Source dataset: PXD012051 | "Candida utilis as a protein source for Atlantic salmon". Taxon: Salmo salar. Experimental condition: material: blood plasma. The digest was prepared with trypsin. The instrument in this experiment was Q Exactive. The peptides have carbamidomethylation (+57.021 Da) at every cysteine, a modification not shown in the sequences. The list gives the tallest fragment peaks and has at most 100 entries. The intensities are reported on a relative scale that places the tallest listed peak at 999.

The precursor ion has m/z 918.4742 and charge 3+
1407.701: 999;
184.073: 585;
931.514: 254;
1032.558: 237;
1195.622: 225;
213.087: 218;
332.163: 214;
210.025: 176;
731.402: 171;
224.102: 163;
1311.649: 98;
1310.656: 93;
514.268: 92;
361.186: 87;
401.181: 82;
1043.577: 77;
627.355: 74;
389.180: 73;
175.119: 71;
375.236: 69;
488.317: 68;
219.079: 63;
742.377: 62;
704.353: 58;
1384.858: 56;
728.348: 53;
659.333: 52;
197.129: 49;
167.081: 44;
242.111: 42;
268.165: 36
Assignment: M(+15.99)AILDVSLPSGFVPDYTSLNELLSR
Probability correct: 99%
Modifications: oxidation on M1; Elemental formula: C123H197N29O40S; Mass error: +0.5 ppm; Bond coverage: 12 of 24; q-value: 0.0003; Source protein: Complement C3 (LOC106569365, A0A1S3LZ12); Precursor neutral mass: 2752.401 Da
Fragment matches: y12 1407.701 | y8 931.514 | y9 1032.558 | y10 1195.622 | internal PD 213.087 | b3 332.163 | y6 731.402 | internal PSG-H2O 224.102 | y11 iso1 1311.649 | y11 1310.656 | internal PSGF 389.180 | y1 175.119 | y3 375.236 | y4 488.317 | b2 219.079 | y12++ 704.353 | b6 659.333 | internal VP 197.129 | internal PSG 242.111 | b3-CH4SO 268.165